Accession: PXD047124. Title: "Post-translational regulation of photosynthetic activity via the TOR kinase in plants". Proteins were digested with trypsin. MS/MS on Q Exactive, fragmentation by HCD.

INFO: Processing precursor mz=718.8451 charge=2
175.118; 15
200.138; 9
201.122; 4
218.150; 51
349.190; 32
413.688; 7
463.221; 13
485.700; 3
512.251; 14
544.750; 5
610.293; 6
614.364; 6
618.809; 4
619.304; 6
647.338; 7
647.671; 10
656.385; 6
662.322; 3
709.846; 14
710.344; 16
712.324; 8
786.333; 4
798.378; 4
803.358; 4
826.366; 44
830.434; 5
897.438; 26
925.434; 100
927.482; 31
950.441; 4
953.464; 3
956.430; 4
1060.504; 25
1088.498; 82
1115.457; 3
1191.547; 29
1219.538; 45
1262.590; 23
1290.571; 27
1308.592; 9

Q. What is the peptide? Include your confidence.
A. (ac)-ASPREENVYMAK
Confidence: confident, 99%

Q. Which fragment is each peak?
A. 200.138 (y2-H2O), 201.122 (y2-NH3), 218.150 (y2), 349.190 (y3), 413.688 (b7++), 463.221 (b8++), 512.251 (y4), 544.750 (b9++), 610.293 (y10-NH3++), 618.809 (y10++), 662.322 (y11++), 712.324 (b6), 826.366 (b7), 897.438 (a8), 925.434 (b8), 1060.504 (a9), 1088.498 (b9), 1191.547 (a10), 1219.538 (b10), 1290.571 (b11)

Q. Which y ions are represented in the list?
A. y2, y3, y4, y10 and y11.

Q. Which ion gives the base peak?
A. m/z 925.434 represents b8, namely the first 8 residues (ASPREENV), charge 1+.

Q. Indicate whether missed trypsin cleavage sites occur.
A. 1, namely after R4.